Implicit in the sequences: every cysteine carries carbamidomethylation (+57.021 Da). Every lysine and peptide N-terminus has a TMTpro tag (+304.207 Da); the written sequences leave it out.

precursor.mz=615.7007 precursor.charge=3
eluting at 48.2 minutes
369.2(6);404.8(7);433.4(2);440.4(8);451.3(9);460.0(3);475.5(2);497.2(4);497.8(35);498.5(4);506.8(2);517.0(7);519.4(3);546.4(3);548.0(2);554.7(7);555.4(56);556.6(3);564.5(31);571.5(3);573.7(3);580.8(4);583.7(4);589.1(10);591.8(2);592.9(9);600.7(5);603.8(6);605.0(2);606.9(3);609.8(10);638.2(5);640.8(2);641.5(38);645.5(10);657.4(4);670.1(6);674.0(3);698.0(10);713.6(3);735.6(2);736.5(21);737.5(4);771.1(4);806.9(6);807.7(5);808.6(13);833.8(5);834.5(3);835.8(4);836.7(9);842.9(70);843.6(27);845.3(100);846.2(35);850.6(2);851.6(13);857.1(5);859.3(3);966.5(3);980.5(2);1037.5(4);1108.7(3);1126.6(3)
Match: KAADDGDLK
Match confidence: 99%
Modifications: only the fixed ones; Calculated mass: 1844.0825 Da; Bonds covered: 7 of 8; Protein's organism: Streptomyces venezuelae; Precursor neutral mass: 1844.080 Da; Order not shown by the fragments: G6-D7
Annotated peaks: 451.3 y1, 497.8 b4^2, 519.4 y7^2, 564.5 y2, 609.8 precursor-H2O^3, 641.5 b7^2, 698.0 b8^2, 736.5 y4, 808.6 b2, 851.6 y5 or a3, 966.5 y6, 1037.5 y7, 1108.7 y8

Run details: Species of origin: Streptomyces venezuelae. Sample details: strain: NRRL B-65442; material: mycelium from agar colonies; time: 5 days; mixed channels: wild type and mtrA deletion, each on MYM agar and R2YE agar; genome: NZ_CP018074.1. Proteolysis was carried out with trypsin. Instrument and fragmentation method: Orbitrap Eclipse, CID. Fragments were measured at unit resolution, so match them within 0.5 m/z.